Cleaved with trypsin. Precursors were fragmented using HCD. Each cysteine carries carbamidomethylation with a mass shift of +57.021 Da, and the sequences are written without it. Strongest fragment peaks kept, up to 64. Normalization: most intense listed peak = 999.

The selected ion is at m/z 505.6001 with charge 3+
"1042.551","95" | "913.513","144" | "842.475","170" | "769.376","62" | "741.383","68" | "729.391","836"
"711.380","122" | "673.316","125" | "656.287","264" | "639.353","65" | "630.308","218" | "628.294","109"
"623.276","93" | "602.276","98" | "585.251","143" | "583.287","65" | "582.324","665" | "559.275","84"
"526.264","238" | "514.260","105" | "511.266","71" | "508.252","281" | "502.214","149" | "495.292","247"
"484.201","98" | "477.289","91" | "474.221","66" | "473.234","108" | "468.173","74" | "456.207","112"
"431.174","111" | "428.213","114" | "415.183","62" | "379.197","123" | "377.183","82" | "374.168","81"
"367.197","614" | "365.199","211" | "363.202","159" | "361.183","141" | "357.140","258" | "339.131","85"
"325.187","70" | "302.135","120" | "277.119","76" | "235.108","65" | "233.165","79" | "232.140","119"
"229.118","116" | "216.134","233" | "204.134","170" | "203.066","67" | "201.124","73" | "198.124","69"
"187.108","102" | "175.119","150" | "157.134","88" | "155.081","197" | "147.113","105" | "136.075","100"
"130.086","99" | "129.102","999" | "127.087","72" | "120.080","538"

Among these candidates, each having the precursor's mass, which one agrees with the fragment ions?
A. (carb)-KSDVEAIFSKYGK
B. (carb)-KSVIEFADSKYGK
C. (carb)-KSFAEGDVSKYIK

A - (carb)-KSDVEAIFSKYGK.

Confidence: 99%
Assignments: {"147.11": "y1", "204.13": "y2", "367.20": "y3", "495.29": "y4", "582.32": "y5", "729.39": "y6", "365.20": "y6++", "842.48": "y7", "913.51": "y8", "1042.55": "y9", "374.17": "b3", "473.23": "b4", "602.28": "b5", "673.32": "b6", "129.10": "y1-H2O", "130.09": "y1-NH3", "187.11": "y2-NH3", "711.38": "y6-H2O", "357.14": "b3-NH3", "456.21": "b4-NH3", "585.25": "b5-NH3", "656.29": "b6-NH3", "769.38": "b7-NH3", "198.12": "internal SK-H2O", "201.12": "internal VE-CO", "203.07": "internal SD", "216.13": "internal SK", "229.12": "internal VE", "235.11": "internal FS", "302.14": "internal SDV", "363.20": "internal FSK", "379.20": "internal SKY", "415.18": "internal DVEA", "431.17": "internal SDVE", "526.26": "internal FSKY", "120.08": "imm. F", "136.08": "imm. Y"}